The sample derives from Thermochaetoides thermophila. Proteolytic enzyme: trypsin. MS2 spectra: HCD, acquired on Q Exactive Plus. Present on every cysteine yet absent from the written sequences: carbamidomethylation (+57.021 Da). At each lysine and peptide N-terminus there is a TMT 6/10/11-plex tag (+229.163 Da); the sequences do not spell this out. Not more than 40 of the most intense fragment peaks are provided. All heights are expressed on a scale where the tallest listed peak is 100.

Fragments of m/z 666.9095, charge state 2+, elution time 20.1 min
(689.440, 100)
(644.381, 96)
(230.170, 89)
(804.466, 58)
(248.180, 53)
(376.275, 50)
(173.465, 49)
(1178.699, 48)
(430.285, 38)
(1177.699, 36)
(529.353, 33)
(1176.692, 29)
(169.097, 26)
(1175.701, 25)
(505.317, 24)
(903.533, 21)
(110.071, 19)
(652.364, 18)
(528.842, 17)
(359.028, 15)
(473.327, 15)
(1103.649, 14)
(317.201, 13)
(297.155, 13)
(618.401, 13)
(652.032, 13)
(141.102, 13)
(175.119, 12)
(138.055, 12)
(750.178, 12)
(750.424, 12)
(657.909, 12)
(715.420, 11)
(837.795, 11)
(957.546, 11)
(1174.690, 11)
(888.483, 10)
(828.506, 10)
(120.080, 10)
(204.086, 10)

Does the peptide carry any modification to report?
Yes, it bears deamidation on N4.

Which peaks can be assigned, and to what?
230.170 = intact tag, 317.201 = b1, 376.275 = y1, 430.285 = b2, 505.317 = y2, 529.353 = b3, 618.401 = y3, 644.381 = b4, 657.909 = prec-H2O++, 689.440 = y4, 715.420 = b5, 804.466 = y5, 828.506 = b6, 903.533 = y6, 957.546 = b7

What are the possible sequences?
SLVN[+0.9840]AIEK
Confidence: very high, 99%

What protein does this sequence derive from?
Imidazole glycerol phosphate synthase hisHF (CTHT_0040360, G0S9Y8, Chaetomium thermophilum), residues 16 to 23.

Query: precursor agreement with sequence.
m/z calculated: 666.9106. Resulting error: -1.6 ppm.

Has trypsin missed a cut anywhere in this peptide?
Count: 0.

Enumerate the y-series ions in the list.
y1, y2, y3, y4, y5 and y6.